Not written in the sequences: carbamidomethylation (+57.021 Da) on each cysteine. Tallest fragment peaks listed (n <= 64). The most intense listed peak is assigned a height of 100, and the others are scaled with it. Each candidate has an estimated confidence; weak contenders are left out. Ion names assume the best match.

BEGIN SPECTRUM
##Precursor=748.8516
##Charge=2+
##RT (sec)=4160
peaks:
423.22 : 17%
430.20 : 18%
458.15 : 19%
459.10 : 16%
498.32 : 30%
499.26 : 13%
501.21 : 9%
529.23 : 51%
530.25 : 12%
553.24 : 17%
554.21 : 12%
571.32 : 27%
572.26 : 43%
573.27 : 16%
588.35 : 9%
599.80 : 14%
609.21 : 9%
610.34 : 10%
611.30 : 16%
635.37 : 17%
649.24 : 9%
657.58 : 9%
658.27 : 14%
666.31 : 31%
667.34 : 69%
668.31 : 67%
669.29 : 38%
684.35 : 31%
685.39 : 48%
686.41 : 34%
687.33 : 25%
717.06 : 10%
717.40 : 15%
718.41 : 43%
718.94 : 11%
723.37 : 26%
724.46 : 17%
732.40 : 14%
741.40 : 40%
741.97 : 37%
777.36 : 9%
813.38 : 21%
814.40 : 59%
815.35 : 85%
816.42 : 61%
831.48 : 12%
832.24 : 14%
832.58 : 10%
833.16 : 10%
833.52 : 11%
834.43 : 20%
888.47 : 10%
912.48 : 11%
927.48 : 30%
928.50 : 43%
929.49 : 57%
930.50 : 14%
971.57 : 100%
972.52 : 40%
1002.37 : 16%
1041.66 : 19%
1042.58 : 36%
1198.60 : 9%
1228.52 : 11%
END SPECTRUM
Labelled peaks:
y3 +IYK: 423.22
y4 +W: 609.21
y6 +GF: 813.38
y7 +N: 927.48
b6: 684.35
b7 +G: 741.40
b8 +F: 888.47
b6-H2O: 666.31
b7-H2O: 723.37
Matches:
1) EDDPLNGFWIYK (very likely)
Mods: none
Elemental formula: C71H97N15O21
Calculated mass: 1495.6983 Da
Intensity explained: 13%
Bonds covered: 5 of 11
Protein: Hexosyltransferase (AB1Y20_006098, A0AB34J1B2)
Position in protein: 257-268
Protein's organism: Prymnesium parvum
Order not shown by the fragments: E1-L5, I10-K12

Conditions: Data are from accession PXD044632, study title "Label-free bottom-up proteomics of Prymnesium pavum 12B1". The analysed material came from Prymnesium parvum. Conditions of this sample: strain: 12B1; material: lyophilized cell pellet; extract: tryptic peptides (urea/SDS lysate). Digestion of the proteins employed trypsin. The mass spectrometer used was Orbitrap Fusion, with CID as the fragmentation method. The fragment scans are low resolution (about ±0.5 m/z).